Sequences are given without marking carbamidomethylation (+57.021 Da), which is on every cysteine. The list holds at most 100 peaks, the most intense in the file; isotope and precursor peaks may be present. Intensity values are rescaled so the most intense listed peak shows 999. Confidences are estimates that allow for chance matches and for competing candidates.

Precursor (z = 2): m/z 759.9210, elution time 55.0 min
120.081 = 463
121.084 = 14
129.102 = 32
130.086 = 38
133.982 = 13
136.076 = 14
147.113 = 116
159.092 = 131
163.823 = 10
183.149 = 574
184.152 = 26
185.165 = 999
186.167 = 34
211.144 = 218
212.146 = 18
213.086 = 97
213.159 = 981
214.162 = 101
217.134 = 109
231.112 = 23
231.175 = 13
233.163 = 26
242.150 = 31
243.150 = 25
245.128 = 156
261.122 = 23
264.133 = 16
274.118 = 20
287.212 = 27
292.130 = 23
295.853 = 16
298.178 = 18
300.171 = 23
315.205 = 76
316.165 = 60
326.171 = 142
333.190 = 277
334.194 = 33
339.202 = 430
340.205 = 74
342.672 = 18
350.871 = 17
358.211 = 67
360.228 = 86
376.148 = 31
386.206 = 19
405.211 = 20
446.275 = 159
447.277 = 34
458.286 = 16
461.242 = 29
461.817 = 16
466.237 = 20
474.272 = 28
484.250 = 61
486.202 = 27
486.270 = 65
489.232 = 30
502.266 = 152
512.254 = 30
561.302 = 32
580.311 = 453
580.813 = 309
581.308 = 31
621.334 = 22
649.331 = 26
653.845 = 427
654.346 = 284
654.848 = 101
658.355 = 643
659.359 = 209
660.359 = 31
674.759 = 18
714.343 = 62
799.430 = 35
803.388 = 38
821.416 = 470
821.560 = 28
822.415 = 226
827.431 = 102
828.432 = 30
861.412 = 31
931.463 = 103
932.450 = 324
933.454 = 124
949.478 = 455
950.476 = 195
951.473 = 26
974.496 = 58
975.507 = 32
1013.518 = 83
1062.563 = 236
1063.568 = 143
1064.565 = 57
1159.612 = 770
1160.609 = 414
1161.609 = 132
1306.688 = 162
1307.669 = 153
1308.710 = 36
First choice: VIFPIQYPDIWK (prob. 99%)
Mods: none
Formula: C77H111N15O17
Organism: Homo sapiens
Annotated peaks: a2 185.17 | b2 213.16 | y9 1159.61 | y5 658.36 | internal-PI-CO 183.15 | y6 821.42 | F immonium 120.08 | y7 949.48 | y9++ 580.31 | internal-PIQ 339.20 | y10++ 653.85 | y9 M+1 1160.61 | y7-NH3 932.45 | y9++ M+1 580.81 | y10++ M+1 654.35 | y2 333.19 | y8 1062.56 | y6 M+1 822.42 | internal-PI 211.14 | y5 M+1 659.36 | y7 M+1 950.48 | y10 1306.69 | y3 446.28 | internal-FP 245.13 | internal-PIQY 502.27 | y8 M+1 1063.57 | internal-PDI 326.17 | y9 M+2 1161.61 | W immonium 159.09 | y7-NH3 M+1 933.45 | y1 147.11 | internal-FP-CO 217.13 | y7-H2O 931.46 | b2 M+1 214.16 | y10++ M+2 654.85 | internal-PD 213.09 | b3 360.23 | internal-PIQ M+1 340.21 | internal-IFP 358.21 | internal-FPIQ 486.27 | internal-PIQYPD 714.34 | y2-NH3 316.17 | y8 M+2 1064.57 | y1-NH3 130.09 | y3 M+1 447.28 | a2 M+1 186.17 | y2 M+1 334.19 | y4 561.30 | y1-H2O 129.10 | internal-YPD 376.15 | internal-IQ 242.15 | y5 M+2 660.36 | internal-PDIW 512.25 | internal-YPDI 489.23 | internal-PI-CO M+1 184.15 | y7 M+2 951.47 | internal-YP 261.12 | internal-IW 300.17 | internal-QY 292.13 | internal-IQY 405.21 | y7-H2O++ 466.24 | internal-PI M+1 212.15 | internal-QY-CO 264.13 | Y immonium 136.08 | F immonium M+1 121.08

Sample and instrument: Organism(s): Homo sapiens. Method used for fragmentation: HCD.